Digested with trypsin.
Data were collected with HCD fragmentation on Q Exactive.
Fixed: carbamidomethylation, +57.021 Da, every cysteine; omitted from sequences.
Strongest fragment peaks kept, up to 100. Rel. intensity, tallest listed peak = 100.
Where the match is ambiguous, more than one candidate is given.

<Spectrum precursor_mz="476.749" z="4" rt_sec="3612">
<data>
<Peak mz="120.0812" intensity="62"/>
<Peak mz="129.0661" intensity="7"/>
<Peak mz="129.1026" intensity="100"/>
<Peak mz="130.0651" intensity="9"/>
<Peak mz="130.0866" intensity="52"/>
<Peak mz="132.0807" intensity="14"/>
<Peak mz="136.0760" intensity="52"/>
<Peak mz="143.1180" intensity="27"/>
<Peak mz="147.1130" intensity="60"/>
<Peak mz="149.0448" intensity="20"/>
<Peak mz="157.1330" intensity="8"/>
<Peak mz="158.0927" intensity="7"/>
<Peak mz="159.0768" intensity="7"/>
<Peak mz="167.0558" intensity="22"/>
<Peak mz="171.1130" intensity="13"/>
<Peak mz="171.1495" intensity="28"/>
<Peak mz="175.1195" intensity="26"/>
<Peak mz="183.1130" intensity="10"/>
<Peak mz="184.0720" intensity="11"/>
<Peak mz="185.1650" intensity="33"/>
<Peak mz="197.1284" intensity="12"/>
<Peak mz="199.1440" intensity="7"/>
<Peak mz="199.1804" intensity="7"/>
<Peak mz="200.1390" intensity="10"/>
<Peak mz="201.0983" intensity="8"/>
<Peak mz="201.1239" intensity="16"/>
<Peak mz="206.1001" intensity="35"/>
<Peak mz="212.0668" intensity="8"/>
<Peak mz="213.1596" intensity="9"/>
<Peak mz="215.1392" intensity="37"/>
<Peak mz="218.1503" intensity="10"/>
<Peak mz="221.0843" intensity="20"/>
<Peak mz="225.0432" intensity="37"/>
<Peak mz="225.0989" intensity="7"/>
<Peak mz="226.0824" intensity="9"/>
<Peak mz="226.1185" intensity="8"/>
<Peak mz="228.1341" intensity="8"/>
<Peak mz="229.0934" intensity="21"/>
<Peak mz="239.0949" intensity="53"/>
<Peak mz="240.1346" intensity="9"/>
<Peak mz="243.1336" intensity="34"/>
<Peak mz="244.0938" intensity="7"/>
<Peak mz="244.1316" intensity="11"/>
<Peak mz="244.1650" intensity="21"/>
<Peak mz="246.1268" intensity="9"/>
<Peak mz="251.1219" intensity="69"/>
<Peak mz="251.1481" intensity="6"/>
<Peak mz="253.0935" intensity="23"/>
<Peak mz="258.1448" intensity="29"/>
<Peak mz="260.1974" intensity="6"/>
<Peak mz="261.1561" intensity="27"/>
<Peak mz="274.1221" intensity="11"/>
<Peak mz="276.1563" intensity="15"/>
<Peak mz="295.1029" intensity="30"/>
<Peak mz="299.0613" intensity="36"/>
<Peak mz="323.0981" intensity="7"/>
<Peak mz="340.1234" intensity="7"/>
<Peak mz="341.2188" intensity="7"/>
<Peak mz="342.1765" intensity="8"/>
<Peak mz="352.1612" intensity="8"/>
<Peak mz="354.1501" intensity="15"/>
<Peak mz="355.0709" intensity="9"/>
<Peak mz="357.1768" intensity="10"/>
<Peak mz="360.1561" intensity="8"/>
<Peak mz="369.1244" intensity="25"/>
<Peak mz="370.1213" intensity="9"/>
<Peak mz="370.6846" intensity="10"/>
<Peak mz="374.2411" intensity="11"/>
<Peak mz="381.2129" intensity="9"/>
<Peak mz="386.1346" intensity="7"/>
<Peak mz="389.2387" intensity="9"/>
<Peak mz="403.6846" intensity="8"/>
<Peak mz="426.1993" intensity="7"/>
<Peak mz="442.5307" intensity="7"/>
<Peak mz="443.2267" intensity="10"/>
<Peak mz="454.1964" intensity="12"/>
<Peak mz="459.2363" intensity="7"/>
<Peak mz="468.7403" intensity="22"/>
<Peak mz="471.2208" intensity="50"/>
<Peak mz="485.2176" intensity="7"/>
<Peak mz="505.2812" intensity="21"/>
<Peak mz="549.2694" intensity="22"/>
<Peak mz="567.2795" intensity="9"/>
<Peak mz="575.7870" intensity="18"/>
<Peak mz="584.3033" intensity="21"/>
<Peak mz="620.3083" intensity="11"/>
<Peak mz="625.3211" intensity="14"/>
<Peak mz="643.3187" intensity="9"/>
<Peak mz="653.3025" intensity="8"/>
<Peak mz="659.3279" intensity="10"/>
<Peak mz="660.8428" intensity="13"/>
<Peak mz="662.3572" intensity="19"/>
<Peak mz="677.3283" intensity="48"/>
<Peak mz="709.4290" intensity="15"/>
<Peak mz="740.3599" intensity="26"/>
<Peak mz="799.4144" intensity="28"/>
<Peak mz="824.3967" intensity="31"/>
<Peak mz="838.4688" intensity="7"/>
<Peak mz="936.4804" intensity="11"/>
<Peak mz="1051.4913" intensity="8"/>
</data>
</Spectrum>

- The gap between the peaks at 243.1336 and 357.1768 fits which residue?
  A gap of 114.0432 fits asparagine (N), residue mass 114.0429.

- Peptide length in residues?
  16 amino acid residues.

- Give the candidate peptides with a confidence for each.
  LENNLAVVDHHICIEK
Match probability: 0.99
Lower-ranked matches: none in contention

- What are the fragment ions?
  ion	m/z
y_1-H2O	129.1026
y_1-NH3	130.0866
y_1	147.1130
a_2	215.1392
b_2	243.1336
y_2-H2O	258.1448
y_2	276.1563
int NNL	342.1765
int VDH	352.1612
b_3	357.1768
y_3	389.2387
a_4	443.2267
b_4-NH3	454.1964
y_7 2+	468.7403
b_4	471.2208
y_4	549.2694
b_5-NH3	567.2795
y_9 2+	575.7870
b_5	584.3033
y_10 2+	625.3211
y_11 2+	660.8428
y_5	662.3572
y_6	799.4144
y_7	936.4804
y_8	1051.4913

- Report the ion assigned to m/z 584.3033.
  It is b_5 at m/z 584.3033: the first 5 residues (LENNL), charge 1+.

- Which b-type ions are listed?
  b2, b3, b4 and b5.